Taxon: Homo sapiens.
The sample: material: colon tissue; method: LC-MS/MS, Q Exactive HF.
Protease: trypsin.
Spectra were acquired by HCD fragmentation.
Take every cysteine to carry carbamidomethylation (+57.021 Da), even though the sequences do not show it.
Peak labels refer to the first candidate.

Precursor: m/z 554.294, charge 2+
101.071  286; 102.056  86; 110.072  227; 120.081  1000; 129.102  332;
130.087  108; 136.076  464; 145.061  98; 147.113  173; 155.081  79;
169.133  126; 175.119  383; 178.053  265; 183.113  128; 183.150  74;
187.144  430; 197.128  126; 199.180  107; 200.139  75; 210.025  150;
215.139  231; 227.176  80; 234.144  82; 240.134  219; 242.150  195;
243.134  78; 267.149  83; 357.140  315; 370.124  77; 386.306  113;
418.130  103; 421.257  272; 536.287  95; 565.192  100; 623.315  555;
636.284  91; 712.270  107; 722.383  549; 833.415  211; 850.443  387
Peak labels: 175.119 [y1+]; 421.257 [y3+]; 536.287 [y4+]; 623.315 [y5+]; 722.383 [y6+]; 850.443 [y7+]; 145.061 [b1+]; 833.415 [y7-NH3+]; 240.134 [b2-H2O+]; 242.150 [IQ internal]; 101.071 [Q immonium]; 120.081 [F immonium]
Suggested sequence: [Carbamyl]-TIQVSDFVR
Estimated confidence: almost certain, 99%
Modifications: carbamylation on the N-terminus; Chemical formula: C48H78N14O16; Intensity explained: 49%; Backbone bonds with an ion: 7 of 8; Source protein: Peptidyl-prolyl cis-trans isomerase FKBP9 (FKBP9, O95302); Species: Homo sapiens